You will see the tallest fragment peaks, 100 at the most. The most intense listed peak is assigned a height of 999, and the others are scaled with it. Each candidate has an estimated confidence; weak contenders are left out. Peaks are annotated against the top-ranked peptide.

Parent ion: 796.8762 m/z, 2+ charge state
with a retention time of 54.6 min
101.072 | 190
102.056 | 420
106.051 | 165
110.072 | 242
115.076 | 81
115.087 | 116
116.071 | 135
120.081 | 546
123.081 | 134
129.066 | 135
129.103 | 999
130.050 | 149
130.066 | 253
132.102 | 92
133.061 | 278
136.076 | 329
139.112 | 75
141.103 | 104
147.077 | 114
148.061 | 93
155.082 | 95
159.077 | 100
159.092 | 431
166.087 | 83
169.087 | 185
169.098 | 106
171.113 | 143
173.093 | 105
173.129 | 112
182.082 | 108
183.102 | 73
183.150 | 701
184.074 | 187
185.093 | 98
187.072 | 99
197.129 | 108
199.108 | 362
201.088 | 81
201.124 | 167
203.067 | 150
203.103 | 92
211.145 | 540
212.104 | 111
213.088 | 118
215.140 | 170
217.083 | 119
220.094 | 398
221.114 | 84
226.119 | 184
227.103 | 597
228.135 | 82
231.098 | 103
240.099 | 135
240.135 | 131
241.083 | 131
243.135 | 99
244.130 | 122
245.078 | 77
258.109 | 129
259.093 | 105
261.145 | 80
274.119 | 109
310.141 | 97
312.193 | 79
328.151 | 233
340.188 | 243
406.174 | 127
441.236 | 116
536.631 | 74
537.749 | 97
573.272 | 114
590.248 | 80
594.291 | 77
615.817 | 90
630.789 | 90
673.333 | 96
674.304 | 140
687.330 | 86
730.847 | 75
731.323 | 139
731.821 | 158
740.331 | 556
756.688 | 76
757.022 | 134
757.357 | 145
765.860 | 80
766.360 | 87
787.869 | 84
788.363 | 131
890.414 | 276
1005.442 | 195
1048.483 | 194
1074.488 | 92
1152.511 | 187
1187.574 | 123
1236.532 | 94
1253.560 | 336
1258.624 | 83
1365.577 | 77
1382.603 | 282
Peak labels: 133.061 -> y1 +N | 220.094 -> y2 +S | 406.174 -> y3 +W | 890.414 -> y7 | 1005.442 -> y8 +D | 1152.511 -> y9 +F | 1253.560 -> y10 +T | 1382.603 -> y11 +E | 740.331 -> y12(2+) +P | 211.145 -> b2 +LP | 340.188 -> b3 +E | 441.236 -> b4 +T | 1187.574 -> b10 | 594.291 -> b10(2+) | 687.330 -> b11(2+) +W | 730.847 -> b12(2+) +S | 203.067 -> y2-NH3 | 1236.532 -> y10-NH3 | 1365.577 -> y11-NH3 | 731.323 -> y12-H2O(2+) | 731.821 -> y12-NH3(2+) | 183.150 -> a2 | 312.193 -> a3 | 787.869 -> precursor-H2O(2+) | 788.363 -> precursor-NH3(2+) | 310.141 -> internal PET-H2O | 328.151 -> internal PET | 590.248 -> internal PETFD | 101.072 -> Q immonium | 102.056 -> E immonium | 120.081 -> F immonium | 159.092 -> W immonium
Top hit: LPETFDAREQWSN
Match confidence: confident
Modified residues: none | Formula: C70H101N19O24 | Theoretical neutral mass: 1591.7267 Da | Matched intensity: 43% | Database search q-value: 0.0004 | Precursor neutral mass: 1591.738 Da | Stretches of unproven order: A7-Q10

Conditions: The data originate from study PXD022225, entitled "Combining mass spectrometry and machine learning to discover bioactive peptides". Species of origin: Mus musculus. The sample: material: brain; strain: C57BL/KS; genotype: Lepr db/+; health: lean control; time: age 15 weeks. Sample preparation did not include digestion with a protease. The experiment used HCD for fragmentation.